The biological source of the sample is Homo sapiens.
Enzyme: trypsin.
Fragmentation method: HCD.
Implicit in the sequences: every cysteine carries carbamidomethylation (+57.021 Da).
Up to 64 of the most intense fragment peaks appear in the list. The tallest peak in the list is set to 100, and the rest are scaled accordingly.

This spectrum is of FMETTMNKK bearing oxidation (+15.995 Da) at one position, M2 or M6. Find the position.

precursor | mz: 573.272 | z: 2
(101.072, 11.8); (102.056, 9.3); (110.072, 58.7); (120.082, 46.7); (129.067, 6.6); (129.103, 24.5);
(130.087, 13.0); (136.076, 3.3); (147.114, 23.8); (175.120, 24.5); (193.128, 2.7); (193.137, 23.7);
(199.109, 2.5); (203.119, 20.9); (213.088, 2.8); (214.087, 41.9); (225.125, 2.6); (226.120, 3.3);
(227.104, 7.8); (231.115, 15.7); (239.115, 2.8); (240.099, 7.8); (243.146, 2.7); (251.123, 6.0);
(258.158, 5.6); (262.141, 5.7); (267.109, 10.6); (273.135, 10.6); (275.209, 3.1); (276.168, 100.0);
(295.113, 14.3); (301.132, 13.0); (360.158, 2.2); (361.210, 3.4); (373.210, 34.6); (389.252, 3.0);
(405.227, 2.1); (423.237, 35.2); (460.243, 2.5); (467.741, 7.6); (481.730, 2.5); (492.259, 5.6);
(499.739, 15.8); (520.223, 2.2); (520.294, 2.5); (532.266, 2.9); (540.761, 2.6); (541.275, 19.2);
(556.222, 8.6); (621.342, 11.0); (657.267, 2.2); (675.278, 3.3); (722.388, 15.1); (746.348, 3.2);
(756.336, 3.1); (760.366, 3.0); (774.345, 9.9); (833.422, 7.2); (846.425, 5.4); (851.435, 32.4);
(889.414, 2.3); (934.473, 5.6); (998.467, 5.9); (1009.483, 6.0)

The ions b2 at 295.113, y6 at 722.388 and y7 at 851.435 fit M2 and not M6. Localized to M2: FM[Oxidation]ETTMNKK.

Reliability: near certain, 99%
Fragment annotation: 120.082 (immonium F), 851.435 (y7), 129.103 (y1-18), 147.114 (y1), 541.275 (precursor-64^2), 499.739 (y8^2), 231.115 (b2-64), 722.388 (y6), 295.113 (b2), 130.087 (y1-17), 621.342 (y5), 102.056 (immonium E), 467.741 (y8-64^2), 833.422 (y7-18), 998.467 (y8), 934.473 (y8-64), 275.209 (y2), 389.252 (y3), 520.294 (y4), 360.158 (b3-64)
Likely co-fragmented peptide: HYEGSTVPEK, charge 2, m/z 573.78; its peaks: 301.132 (b2), 373.210 (y3), 675.278 (b6), 774.345 (b7), 846.425 (y8), 1009.483 (y9)